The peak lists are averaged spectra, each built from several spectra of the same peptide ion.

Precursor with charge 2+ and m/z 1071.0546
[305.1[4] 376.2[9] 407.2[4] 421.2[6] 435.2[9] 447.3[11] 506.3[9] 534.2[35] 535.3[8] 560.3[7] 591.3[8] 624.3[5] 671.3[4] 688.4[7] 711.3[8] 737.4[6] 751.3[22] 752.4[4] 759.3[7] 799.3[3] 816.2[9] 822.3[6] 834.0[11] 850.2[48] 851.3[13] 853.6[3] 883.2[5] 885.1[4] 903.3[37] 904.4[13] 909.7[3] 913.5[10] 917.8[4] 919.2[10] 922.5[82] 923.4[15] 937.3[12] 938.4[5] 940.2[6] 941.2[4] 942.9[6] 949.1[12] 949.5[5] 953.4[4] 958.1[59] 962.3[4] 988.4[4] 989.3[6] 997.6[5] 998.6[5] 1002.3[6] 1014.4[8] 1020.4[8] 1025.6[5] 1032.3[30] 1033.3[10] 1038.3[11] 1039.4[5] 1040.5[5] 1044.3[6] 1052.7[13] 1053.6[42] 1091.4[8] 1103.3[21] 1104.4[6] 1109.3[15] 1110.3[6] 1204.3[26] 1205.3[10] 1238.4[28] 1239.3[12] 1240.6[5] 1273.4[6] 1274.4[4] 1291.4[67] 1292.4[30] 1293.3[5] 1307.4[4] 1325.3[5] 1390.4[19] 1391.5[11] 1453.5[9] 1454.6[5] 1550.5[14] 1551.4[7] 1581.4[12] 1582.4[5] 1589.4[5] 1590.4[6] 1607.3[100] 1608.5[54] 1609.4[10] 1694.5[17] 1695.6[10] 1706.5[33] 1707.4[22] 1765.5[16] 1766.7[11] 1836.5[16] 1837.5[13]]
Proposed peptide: LIAHVGC(cam)VSTAESQQLAASAK (very high)
Calculated mass: 2140.0947 Da
Share of listed intensity explained: 80%
Protein match: N-acetylneuraminate lyase (nanA, P0A6L4)
Protein positions: 76-96
Taxon: Escherichia coli
Residues the ladder does not order: S19-K21
Fragment matches: y3 (305.1), y4 (376.2), a4 (407.2), b4 (435.2), b5 (534.2), b5 isotope (535.3), y6 (560.3), b6 (591.3), b7 (751.3), b7 isotope (752.4), y8-NH3 (799.3), y8 (816.2), a8 (822.3), b8 (850.2), b8 isotope (851.3), y17²⁺ (853.6), y9-H2O (885.1), y9 (903.3), y9 isotope (904.4), b9-H2O (919.2), y18²⁺ (922.5), b9 (937.3), b9 isotope (938.4), y19²⁺ (958.1), b10-H2O (1020.4), y10 (1032.3), y10 isotope (1033.3), b10 (1038.3), b10 isotope (1039.4), b11-H2O (1091.4), y11 (1103.3), y11 isotope (1104.4), b11 (1109.3), b11 isotope (1110.3), y12 (1204.3), y12 isotope (1205.3), b12 (1238.4), b12 isotope (1239.3), y13-H2O (1273.4), y13 (1291.4), y13 isotope (1292.4), b13-H2O (1307.4), b13 (1325.3), y14 (1390.4), y14 isotope (1391.5), b14 (1453.5), b14 isotope (1454.6), y15 (1550.5), y15 isotope (1551.4), b15 (1581.4), b15 isotope (1582.4), y16-H2O (1589.4), y16-NH3 (1590.4), y16 (1607.3), y16 isotope (1608.5), b16 (1694.5), b16 isotope (1695.6), y17 (1706.5), y17 isotope (1707.4), b17 (1765.5), b17 isotope (1766.7), b18 (1836.5), b18 isotope (1837.5)

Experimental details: organism=Escherichia coli. Fragmentation: CID. Fragment m/z values are accurate only to about 0.5.